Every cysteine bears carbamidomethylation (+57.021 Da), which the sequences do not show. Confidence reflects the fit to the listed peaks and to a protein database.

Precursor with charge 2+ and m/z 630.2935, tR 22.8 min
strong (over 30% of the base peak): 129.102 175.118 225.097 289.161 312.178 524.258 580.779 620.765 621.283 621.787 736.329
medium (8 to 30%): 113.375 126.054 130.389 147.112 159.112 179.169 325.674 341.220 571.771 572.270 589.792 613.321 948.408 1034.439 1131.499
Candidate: KPYTMDPDHR (99%)
Theoretical neutral mass: 1258.5765 Da
Mass error: -3.2 ppm
Bond coverage: 5 of 9
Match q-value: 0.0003
Precursor neutral mass: 1258.572 Da
Order not shown by the fragments: Y3-D6, P7-D8
Peaks accounted for:
175.12 y(1)
312.18 y(2)
524.26 y(4)
1034.44 y(8)
1131.50 y(9)
736.33 b(6)
948.41 b(8)
621.28 precursor-H2O++
621.79 precursor-NH3++

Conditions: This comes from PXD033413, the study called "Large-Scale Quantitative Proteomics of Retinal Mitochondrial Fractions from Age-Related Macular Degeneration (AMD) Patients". Biological source: Homo sapiens. Recorded for this sample: material: retinal pigment epithelium, organelle-enriched fraction; clinical group: early AMD (Minnesota Grading System stage 2). For digestion, trypsin was used. Instrument | Orbitrap Fusion Lumos.